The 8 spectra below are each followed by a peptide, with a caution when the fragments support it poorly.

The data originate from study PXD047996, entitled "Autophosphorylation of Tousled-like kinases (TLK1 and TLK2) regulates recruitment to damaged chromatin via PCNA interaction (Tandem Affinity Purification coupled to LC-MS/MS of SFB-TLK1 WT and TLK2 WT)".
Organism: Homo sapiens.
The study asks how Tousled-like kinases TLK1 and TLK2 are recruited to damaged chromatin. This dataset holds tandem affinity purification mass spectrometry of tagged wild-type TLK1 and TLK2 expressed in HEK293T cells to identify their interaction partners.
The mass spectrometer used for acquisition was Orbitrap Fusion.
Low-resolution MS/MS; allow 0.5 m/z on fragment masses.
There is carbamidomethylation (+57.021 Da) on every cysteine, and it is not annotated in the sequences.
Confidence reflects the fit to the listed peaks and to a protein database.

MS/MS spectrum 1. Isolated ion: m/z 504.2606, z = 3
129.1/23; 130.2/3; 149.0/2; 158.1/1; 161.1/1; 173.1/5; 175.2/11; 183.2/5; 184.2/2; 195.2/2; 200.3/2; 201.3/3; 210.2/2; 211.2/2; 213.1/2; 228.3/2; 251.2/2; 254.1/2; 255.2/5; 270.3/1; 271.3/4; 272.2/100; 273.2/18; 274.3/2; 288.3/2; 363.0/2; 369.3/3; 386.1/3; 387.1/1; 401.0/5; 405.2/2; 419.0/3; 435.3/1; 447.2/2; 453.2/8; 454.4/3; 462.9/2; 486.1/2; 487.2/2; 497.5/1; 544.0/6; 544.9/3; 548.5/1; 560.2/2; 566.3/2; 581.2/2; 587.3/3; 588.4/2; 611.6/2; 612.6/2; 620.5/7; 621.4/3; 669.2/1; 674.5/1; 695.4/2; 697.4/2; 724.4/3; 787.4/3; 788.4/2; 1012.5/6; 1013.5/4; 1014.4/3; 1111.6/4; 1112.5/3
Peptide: none found

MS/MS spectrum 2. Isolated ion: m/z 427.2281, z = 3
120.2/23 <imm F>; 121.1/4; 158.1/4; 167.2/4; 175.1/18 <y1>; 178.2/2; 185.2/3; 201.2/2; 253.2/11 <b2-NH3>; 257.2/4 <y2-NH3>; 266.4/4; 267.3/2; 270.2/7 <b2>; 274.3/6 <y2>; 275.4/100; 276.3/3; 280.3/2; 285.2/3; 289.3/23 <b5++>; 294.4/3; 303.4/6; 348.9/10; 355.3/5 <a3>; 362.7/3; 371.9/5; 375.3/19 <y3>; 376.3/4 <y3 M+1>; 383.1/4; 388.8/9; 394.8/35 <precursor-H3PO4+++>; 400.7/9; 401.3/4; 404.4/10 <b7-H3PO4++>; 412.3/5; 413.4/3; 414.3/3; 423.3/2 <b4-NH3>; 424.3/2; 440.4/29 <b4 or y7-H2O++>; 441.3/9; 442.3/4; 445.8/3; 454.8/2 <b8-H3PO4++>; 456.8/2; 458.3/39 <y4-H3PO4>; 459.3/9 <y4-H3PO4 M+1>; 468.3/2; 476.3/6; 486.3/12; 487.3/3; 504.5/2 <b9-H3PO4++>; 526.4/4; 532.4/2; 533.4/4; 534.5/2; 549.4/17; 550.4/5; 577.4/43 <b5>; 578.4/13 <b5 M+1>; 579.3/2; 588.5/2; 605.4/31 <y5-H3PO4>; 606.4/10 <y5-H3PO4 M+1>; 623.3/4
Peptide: LRLGHFT[Phospho]TVR
Est. probability: 0.95

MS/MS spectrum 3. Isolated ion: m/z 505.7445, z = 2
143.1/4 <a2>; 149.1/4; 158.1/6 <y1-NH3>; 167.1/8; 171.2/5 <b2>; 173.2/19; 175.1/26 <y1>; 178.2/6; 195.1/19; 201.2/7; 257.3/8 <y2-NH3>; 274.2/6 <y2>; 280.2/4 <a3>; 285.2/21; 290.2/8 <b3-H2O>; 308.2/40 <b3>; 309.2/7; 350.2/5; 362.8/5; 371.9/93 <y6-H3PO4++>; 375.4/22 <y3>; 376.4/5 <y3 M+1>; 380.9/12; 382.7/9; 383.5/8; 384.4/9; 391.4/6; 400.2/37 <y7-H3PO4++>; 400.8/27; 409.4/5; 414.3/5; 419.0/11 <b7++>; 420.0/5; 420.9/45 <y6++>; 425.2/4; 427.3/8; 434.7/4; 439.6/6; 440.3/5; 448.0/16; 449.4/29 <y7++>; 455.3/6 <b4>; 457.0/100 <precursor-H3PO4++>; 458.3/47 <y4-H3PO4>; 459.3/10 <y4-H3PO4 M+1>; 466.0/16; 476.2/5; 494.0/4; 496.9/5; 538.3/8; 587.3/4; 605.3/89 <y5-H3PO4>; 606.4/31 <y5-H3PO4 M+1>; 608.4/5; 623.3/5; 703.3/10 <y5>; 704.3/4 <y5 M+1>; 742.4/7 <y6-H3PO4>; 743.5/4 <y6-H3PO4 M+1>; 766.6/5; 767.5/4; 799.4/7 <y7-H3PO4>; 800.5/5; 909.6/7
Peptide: LGHFT[Phospho]TVR
Est. probability: 0.98

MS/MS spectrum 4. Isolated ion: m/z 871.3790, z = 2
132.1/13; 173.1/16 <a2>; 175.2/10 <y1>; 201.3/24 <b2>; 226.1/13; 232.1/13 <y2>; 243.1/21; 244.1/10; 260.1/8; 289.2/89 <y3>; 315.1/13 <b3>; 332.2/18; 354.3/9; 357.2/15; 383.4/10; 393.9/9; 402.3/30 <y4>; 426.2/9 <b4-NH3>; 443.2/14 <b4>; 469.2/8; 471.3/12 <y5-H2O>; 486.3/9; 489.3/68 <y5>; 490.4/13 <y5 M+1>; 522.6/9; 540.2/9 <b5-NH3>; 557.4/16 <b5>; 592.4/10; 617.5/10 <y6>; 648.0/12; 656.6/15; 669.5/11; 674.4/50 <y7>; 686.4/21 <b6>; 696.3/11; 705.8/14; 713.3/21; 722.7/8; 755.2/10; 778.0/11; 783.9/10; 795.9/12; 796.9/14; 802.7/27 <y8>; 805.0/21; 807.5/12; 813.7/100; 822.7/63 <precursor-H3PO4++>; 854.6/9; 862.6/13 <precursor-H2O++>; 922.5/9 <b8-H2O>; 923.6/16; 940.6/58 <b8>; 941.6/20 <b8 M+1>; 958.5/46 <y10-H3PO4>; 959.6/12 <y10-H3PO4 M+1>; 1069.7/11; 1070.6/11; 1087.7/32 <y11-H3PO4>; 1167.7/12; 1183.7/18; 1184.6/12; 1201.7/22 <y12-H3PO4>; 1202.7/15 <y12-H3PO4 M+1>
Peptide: AENQNESS[Phospho]QGKSIGGR
Est. probability: 0.85
Runners-up: AENQNES[Phospho]SQGKSIGGR (confidence 0.10)

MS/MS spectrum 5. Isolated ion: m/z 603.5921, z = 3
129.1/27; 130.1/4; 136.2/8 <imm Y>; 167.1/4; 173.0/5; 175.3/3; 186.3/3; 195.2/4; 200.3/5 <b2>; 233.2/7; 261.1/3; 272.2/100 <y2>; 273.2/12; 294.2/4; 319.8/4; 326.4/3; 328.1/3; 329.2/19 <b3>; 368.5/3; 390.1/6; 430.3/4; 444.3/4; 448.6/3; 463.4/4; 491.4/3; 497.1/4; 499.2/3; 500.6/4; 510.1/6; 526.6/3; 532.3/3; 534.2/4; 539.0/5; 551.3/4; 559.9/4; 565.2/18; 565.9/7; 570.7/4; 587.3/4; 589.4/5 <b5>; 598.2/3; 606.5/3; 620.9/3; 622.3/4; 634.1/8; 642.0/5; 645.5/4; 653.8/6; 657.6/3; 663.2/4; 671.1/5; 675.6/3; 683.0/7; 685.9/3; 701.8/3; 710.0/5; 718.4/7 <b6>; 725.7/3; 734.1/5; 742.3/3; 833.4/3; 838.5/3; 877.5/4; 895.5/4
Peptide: KAEPYETS[Phospho]QGKGT[Phospho]PR
Est. probability: 0.60
Runners-up: KAEPYET[Phospho]SQGKGT[Phospho]PR (confidence 0.40)

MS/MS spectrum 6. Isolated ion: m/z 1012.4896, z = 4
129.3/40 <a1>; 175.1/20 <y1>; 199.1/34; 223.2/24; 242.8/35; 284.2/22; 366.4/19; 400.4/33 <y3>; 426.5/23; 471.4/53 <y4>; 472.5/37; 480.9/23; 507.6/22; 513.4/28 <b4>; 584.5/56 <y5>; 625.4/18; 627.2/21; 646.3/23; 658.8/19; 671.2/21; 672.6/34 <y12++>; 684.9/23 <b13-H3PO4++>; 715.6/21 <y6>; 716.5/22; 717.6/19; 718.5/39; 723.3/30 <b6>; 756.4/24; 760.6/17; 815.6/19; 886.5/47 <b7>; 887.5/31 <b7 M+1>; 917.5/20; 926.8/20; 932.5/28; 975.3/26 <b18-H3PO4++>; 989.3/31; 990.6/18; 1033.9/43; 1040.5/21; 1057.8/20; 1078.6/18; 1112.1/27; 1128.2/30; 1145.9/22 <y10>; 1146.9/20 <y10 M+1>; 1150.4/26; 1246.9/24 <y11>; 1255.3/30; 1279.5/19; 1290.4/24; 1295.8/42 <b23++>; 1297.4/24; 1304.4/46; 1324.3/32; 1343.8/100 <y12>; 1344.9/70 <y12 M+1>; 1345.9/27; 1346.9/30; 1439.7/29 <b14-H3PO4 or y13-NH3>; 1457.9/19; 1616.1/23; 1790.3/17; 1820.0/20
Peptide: RVEQPLYGLDGS[Phospho]AAKEAT[Phospho]EEQSALPTLMSVMLAKPR
Est. probability: 0.50
Runners-up: RVEQPLYGLDGS[Phospho]AAKEATEEQS[Phospho]ALPTLMSVMLAKPR (confidence 0.40); RVEQPLYGLDGSAAKEAT[Phospho]EEQS[Phospho]ALPTLMSVMLAKPR (confidence 0.10)

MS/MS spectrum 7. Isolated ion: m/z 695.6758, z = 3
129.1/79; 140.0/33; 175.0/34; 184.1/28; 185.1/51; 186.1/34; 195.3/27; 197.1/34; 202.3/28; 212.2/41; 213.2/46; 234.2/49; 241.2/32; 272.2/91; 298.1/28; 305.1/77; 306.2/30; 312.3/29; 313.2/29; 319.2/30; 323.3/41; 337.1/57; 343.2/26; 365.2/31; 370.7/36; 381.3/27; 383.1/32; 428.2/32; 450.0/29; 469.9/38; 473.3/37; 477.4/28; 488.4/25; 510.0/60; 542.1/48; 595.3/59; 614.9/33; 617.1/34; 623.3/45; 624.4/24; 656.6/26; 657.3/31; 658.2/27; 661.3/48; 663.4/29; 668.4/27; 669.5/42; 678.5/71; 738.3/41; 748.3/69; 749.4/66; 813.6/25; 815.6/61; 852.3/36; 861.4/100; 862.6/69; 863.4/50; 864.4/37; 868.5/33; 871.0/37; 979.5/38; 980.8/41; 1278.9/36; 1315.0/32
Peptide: not identified

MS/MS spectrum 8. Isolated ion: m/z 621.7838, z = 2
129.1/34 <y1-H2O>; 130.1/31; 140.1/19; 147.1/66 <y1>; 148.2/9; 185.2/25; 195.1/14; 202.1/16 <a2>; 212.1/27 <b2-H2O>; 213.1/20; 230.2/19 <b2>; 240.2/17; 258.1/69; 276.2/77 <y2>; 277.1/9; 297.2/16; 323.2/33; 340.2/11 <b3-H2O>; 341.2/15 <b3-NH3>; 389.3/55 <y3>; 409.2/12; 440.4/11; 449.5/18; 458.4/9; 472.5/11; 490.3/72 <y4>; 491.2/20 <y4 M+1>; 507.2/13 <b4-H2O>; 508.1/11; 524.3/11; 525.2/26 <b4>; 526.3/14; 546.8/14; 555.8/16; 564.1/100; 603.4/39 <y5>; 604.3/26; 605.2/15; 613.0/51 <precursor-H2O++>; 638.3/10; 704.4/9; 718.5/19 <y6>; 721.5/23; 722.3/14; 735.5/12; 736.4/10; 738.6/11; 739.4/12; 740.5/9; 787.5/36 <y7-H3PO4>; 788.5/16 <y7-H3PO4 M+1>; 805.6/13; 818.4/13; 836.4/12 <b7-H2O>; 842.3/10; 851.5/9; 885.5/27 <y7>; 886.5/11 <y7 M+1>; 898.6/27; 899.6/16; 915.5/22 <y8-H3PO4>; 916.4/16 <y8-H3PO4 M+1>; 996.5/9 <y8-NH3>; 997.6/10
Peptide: QTQS[Phospho]DLTIEK
Est. probability: 0.99